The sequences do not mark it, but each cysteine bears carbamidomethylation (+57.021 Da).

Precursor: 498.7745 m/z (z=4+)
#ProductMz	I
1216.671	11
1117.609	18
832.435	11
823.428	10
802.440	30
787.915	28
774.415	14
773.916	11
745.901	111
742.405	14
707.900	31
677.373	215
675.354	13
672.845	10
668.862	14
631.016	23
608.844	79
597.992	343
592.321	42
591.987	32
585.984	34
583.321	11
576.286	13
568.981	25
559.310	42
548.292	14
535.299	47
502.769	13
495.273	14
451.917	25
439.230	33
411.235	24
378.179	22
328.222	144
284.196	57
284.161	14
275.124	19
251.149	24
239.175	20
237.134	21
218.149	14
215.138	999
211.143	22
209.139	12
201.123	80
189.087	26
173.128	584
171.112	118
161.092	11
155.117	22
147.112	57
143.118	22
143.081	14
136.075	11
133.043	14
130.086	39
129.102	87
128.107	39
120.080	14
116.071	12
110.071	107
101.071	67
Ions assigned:
Imm-Q 101.071
Imm-H 110.071
y1-H2O 129.102
y1-NH3 130.086
Imm-C(cam) 133.043
y1 147.112
internal ST-CO 161.092
a2 173.128
internal ST 189.087
b2 201.123
internal HV-CO 209.139
internal TL 215.138
y2 218.149
internal HV 237.134
internal LH 251.149
internal HH 275.124
y3 378.179
internal STLH 439.230
y11+++ 451.917
y8++ 502.769
y13+++ 535.299
y9++ 559.310
y14+++ 568.981
b15+++ 592.321
y15+++ 597.992
y10++ 608.844
y16+++ 631.016
y11-NH3++ 668.862
y11++ 677.373
y12++ 745.901
y13++ 802.440
y9 1117.609
y10 1216.671
Likeliest peptide: TVSTLHHVLQRTIQCAK (firm)
Chemical formula: C85H146N28O25S
Precursor error: -2.3 ppm
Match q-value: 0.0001
From protein: Pyridoxal kinase (PDXK, O00764)
Stretches of unproven order: Q10-Q14

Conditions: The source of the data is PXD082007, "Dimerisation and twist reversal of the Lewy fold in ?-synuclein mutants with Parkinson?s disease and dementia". This one is from Homo sapiens. The sample: material: brain; extract: sarkosyl-insoluble fraction; method: label-free LC-MS/MS, Q Exactive Plus. The protease here was trypsin. Acquired with HCD fragmentation.